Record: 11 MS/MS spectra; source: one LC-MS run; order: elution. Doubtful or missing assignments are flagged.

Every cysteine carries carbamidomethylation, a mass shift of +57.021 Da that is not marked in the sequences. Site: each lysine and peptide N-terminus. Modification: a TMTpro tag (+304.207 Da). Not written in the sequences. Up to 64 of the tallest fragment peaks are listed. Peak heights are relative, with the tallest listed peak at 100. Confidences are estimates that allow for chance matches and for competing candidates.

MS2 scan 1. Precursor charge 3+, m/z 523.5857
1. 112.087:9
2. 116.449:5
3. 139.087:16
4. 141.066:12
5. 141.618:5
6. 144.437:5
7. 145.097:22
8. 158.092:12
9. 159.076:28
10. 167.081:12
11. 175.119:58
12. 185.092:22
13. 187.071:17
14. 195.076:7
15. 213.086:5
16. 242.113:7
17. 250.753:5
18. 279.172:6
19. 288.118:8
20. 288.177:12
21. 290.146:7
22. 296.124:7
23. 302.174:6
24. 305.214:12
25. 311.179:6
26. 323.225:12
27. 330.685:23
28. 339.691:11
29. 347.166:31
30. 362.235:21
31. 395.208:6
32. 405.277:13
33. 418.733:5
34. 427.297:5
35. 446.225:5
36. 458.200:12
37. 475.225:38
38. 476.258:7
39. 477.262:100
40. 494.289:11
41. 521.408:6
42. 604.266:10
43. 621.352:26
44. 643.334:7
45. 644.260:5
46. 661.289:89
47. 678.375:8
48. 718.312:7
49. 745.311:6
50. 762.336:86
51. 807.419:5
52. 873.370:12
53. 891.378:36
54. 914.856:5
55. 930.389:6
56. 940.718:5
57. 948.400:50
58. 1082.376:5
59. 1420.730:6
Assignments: nothing assigned
Best match: unassigned

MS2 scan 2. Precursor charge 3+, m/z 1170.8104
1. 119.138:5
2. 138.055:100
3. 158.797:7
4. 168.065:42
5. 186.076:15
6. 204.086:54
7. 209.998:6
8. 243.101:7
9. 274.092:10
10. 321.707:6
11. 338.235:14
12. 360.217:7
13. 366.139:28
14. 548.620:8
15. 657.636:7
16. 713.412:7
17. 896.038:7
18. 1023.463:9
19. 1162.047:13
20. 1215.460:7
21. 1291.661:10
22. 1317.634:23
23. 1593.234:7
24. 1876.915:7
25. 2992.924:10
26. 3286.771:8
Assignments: nothing assigned
Best match: unassigned

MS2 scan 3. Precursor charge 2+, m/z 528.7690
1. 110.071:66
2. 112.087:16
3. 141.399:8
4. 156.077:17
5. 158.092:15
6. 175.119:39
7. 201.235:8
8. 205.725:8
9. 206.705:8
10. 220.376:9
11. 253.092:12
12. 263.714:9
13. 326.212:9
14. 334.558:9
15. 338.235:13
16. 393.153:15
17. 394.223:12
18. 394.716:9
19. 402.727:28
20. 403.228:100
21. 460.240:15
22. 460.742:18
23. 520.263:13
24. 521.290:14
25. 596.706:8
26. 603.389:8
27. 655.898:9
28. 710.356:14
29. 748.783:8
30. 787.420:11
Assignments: nothing assigned
Best match: unidentified

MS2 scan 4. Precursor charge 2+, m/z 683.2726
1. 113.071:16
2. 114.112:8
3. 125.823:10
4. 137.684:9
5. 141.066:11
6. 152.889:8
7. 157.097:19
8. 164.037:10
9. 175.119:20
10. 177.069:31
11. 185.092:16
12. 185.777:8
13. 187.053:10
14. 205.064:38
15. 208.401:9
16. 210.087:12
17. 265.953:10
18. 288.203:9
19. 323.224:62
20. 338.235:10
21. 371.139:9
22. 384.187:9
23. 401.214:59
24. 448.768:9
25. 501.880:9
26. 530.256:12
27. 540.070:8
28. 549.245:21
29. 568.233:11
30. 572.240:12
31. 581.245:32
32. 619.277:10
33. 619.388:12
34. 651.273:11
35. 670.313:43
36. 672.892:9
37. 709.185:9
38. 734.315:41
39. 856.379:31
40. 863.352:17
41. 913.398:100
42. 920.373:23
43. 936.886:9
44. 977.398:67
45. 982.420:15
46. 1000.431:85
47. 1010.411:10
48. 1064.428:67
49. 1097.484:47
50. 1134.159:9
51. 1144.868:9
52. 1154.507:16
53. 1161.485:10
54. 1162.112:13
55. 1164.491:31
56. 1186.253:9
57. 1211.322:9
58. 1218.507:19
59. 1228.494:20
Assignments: nothing assigned
Best match: none found

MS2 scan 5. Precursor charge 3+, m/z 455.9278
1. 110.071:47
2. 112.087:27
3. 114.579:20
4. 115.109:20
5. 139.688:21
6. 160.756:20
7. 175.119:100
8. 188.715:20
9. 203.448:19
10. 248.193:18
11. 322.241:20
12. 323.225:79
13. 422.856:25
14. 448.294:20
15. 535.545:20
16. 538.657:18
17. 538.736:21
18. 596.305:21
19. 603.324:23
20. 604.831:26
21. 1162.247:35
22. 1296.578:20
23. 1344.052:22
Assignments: nothing assigned
Best match: no reliable match

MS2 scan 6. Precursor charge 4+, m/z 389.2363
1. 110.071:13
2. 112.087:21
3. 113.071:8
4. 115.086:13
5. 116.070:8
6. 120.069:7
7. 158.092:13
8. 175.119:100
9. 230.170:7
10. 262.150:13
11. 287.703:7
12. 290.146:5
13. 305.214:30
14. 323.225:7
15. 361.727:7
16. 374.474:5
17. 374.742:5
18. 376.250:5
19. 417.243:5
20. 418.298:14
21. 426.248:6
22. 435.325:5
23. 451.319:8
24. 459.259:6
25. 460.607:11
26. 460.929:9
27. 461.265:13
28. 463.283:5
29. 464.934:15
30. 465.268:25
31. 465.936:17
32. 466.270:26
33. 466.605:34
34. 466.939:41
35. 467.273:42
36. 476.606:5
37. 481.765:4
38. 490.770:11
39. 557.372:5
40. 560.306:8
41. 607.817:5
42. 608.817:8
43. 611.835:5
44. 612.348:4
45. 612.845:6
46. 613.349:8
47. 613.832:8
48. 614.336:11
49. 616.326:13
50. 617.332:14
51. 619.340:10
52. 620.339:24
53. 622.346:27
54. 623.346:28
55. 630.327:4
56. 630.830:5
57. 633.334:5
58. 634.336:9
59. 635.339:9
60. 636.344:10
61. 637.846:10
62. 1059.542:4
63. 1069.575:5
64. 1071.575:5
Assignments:
175.12 y(1)
290.15 y(2)
361.73 y(3)(2+)
426.25 y(4)(2+)
490.77 y(5)(2+)
418.30 b(1)
287.70 b(2)(2+)
460.61 b(6)(3+)
158.09 y(1)-17
417.24 y(4)-18(2+)
481.77 y(5)-18(2+)
560.31 y(6)-17(2+)
557.37 b(2)-17
112.09 imm. R-17
305.21 cleaved tag
Best match: LREEKDR
Chance of being right: 98%
Modifications: only the fixed ones
Elemental formula: C54[13C]14H118N16[15N]4O20
Bond coverage: 6 of 6
Source protein: Myosin phosphatase Rho-interacting protein (MPRIP, Q6WCQ1)
Location: 753-759

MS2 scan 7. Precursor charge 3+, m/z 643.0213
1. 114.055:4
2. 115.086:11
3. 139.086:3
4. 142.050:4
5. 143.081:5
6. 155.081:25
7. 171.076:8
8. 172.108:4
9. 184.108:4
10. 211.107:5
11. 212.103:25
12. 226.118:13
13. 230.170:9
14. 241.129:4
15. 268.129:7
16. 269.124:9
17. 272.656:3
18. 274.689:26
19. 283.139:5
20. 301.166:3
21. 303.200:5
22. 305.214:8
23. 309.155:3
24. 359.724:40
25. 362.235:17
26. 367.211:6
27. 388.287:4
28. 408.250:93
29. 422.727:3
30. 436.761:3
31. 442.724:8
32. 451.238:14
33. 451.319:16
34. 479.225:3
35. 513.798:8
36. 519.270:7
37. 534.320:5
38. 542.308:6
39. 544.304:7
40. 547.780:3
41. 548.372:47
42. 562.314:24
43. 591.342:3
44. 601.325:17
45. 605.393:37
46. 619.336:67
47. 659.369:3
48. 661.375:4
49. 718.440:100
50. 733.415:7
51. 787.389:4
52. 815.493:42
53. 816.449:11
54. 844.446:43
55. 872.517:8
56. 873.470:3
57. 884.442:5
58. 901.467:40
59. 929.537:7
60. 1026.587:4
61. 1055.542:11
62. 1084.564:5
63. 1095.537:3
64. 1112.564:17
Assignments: nothing assigned
Best match: unassigned

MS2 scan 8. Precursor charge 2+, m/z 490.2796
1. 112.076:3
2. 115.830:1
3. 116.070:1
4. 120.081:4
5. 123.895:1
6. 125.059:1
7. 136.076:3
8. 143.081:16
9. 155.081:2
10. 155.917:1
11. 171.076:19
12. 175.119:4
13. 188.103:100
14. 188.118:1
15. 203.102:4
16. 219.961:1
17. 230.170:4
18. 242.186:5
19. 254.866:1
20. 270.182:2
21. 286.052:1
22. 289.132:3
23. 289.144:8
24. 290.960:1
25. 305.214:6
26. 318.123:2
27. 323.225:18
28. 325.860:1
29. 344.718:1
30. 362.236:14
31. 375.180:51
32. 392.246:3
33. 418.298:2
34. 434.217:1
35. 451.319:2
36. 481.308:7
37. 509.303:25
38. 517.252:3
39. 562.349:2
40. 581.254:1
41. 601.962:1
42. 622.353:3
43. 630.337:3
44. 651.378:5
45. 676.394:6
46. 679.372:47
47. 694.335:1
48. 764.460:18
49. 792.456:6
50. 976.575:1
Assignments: nothing assigned
Best match: no peptide assigned

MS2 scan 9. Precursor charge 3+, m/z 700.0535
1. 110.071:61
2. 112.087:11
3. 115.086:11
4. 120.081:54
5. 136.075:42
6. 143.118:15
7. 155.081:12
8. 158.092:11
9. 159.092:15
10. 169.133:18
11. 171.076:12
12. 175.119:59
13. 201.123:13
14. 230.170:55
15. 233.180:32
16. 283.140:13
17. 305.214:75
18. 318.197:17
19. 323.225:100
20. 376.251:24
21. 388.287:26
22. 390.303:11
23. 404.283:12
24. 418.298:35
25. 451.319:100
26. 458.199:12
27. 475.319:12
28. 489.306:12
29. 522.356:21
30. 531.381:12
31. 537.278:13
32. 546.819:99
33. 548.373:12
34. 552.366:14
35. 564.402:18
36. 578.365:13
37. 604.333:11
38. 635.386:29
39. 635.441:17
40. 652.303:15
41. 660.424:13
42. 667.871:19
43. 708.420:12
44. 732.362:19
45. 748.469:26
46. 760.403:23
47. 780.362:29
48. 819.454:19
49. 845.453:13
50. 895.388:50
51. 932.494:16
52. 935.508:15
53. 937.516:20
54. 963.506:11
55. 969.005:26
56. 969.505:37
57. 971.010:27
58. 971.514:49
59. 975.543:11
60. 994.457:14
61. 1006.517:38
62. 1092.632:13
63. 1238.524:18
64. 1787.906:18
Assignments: nothing assigned
Best match: unassigned

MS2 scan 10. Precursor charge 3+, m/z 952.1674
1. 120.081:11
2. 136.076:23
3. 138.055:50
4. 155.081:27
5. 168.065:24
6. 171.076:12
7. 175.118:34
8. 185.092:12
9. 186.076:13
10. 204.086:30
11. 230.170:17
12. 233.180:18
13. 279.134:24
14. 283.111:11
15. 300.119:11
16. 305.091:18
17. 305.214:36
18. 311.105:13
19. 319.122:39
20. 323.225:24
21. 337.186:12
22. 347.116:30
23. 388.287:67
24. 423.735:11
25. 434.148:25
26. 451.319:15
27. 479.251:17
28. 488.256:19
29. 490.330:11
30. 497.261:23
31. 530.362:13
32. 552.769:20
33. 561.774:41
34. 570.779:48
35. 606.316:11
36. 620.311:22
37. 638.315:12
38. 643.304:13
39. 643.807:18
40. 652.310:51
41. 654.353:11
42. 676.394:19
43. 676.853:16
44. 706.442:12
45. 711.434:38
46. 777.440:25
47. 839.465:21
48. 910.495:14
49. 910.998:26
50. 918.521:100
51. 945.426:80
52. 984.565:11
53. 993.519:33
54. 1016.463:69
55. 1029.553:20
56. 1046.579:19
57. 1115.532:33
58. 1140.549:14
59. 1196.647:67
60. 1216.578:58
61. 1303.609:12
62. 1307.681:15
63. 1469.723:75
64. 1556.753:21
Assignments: nothing assigned
Best match: unknown

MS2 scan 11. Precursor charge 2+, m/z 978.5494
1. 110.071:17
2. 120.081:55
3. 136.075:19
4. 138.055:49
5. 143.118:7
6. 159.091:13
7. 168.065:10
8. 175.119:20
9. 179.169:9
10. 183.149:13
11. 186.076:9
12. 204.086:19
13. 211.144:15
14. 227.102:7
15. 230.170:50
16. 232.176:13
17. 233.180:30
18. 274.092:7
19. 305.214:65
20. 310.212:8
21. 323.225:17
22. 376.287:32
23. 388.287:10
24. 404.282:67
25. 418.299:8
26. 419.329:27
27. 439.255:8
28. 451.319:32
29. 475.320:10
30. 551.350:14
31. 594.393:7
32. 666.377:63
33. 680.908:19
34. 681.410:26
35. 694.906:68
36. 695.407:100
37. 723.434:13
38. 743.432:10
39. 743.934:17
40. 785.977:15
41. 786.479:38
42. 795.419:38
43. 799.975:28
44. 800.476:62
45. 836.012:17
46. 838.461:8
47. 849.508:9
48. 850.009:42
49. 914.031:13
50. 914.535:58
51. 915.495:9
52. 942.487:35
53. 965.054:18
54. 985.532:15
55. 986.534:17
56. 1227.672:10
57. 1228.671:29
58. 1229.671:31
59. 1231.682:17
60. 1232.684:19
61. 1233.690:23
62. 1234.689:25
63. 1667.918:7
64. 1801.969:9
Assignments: nothing assigned
Best match: no peptide assigned

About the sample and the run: The sample comes from Homo sapiens. The proteins had been digested by trypsin. Measured on Orbitrap Exploris 480 (HCD).